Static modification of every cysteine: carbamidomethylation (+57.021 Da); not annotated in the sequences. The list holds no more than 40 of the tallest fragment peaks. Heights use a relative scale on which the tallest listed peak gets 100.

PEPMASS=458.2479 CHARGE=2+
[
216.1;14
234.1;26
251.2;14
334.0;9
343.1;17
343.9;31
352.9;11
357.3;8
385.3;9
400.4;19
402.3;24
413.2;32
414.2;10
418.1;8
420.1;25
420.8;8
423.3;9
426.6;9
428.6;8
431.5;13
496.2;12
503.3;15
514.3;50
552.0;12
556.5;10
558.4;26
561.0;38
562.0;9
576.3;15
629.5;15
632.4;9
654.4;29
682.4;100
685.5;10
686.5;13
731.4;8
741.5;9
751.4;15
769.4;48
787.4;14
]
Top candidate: [+27.9949]-RVETPASK (probable)
Chemical formula: C38H66N12O14; Precursor mass error: -1.0 ppm; Intensity explained: 53%; Bond coverage: 6 of 7; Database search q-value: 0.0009; Observed mass: 914.481 Da; Order not shown by the fragments: P5-A6
Assigned peaks:
[
216.1;14 = y2-18
234.1;26 = y2
251.2;14 = n/a
334.0;9 = n/a
343.1;17 = n/a
343.9;31 = n/a
352.9;11 = n/a
357.3;8 = y7-18^2
385.3;9 = n/a
400.4;19 = n/a
402.3;24 = y4
413.2;32 = b3
414.2;10 = b3 13C
418.1;8 = n/a
420.1;25 = n/a
420.8;8 = n/a
423.3;9 = n/a
426.6;9 = n/a
428.6;8 = n/a
431.5;13 = n/a
496.2;12 = b4-18
503.3;15 = y5
514.3;50 = b4
552.0;12 = n/a
556.5;10 = n/a
558.4;26 = n/a
561.0;38 = n/a
562.0;9 = n/a
576.3;15 = n/a
629.5;15 = n/a
632.4;9 = y6
654.4;29 = a6
682.4;100 = b6
685.5;10 = n/a
686.5;13 = n/a
731.4;8 = y7
741.5;9 = n/a
751.4;15 = b7-18
769.4;48 = b7
787.4;14 = n/a
]

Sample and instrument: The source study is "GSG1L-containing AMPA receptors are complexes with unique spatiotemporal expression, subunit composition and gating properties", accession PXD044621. Material from Rattus norvegicus was analysed. Experimental condition: material: brain membranes; extract: affinity purified protein complexes, in-gel tryptic digest. The peptides result from digestion with trypsin. The experiment used LTQ Orbitrap Elite as its mass spectrometer. The fragment scans are low resolution (about ±0.5 m/z).